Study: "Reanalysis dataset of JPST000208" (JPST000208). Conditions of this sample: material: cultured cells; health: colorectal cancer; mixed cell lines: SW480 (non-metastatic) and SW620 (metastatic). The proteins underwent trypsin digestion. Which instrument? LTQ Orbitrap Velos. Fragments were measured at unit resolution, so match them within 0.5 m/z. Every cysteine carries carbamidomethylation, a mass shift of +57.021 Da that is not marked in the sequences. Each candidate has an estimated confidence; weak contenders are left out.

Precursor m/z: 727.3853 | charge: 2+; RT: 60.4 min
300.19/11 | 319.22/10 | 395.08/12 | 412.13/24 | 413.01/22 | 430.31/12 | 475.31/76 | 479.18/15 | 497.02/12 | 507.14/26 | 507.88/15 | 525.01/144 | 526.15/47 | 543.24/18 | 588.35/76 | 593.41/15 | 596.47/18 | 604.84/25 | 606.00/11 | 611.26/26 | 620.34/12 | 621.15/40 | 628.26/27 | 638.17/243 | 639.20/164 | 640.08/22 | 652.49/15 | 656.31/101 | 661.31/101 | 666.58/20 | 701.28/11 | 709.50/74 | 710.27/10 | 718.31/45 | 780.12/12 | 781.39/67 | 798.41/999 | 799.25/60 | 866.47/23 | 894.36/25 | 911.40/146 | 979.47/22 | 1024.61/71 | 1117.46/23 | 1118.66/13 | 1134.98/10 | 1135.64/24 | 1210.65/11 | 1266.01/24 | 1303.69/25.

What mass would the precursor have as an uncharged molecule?
The neutral mass is 1452.756 Da, from (m/z − 1.00728) × 2.

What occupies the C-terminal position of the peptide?
N (asparagine).

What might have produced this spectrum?
ENGELLPILRGEN
Confidence in the match: 99%

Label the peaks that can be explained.
y4 475.31
y5 588.35
y7 798.41
y8 911.40
y9 1024.61
b5 543.24
b6 656.31
b8 866.47
b9 979.47
b12^2 661.31
y7-17 781.39
b4-18 412.13
b6-18 638.17
b12-18 1303.69
a6 628.26
prec-18^2 718.31
y7 isotope 799.25

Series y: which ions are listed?
y4, y5, y7, y8 and y9.

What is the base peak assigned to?
m/z 798.41 is due to y7, that is, the last 7 residues (PILRGEN), charge 1+.

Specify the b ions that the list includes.
b5, b6, b8, b9 and b12.

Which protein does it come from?
Glutaredoxin-3 (GLRX3, O76003), residues 323 to 335.